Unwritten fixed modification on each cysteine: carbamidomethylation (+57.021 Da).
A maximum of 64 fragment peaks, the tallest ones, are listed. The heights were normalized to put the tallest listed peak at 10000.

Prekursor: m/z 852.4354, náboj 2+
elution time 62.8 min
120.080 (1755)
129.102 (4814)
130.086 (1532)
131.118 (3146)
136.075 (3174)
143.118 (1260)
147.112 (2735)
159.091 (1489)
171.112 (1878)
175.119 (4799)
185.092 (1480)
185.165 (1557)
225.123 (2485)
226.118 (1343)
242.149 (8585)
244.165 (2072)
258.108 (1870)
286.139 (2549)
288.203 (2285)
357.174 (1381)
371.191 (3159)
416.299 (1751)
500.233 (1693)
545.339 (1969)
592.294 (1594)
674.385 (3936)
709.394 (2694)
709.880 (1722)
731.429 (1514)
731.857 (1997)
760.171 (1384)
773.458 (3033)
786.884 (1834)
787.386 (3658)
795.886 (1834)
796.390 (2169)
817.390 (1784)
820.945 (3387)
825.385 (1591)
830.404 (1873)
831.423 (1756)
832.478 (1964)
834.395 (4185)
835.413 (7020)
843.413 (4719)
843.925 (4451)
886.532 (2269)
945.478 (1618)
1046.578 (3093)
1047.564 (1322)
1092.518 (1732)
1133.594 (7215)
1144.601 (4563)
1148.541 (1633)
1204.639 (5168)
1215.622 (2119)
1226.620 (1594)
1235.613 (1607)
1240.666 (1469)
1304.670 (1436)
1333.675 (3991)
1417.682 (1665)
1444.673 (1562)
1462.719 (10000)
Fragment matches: {"y1": 147.11, "y3": 416.30, "y4": 545.34, "y5": 674.39, "y6": 773.46, "y7": 886.53, "y8": 1046.58, "y9": 1133.59, "y10": 1204.64, "y11": 1333.68, "y12": 1462.72, "y12^2+": 731.86, "y13^2+": 795.89, "b2": 242.15, "b3": 371.19, "b4": 500.23, "y1-H2O": 129.10, "y1-NH3": 130.09, "y13-H2O^2+": 786.88, "y13-NH3^2+": 787.39, "b2-NH3": 225.12, "precursor-NH3^2+": 843.93, "internal-QE": 258.11, "y13^2+ isotope": 796.39}
Putative peptide: IQEEASCLVEELRK
Match confidence: firm, 99%
PTMs: only the fixed ones
Formula: C71H122N20O26S
Calculated mass: 1702.8560 Da
Share of listed intensity explained: 49%
From protein: Cytochrome P450 2C55 (Cyp2c55, Q9D816)
Location: 145-158
Protein's organism: Mus musculus
Precursor neutral mass: 1702.856 Da
Order not fixed by the main ion series: L12-R13

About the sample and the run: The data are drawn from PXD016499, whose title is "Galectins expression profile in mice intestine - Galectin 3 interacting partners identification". The sample comes from Mus musculus. Sample details: strain: C57BL/6; material: jejunum enterocytes. The sample was digested using trypsin. Fragmentation technique: HCD.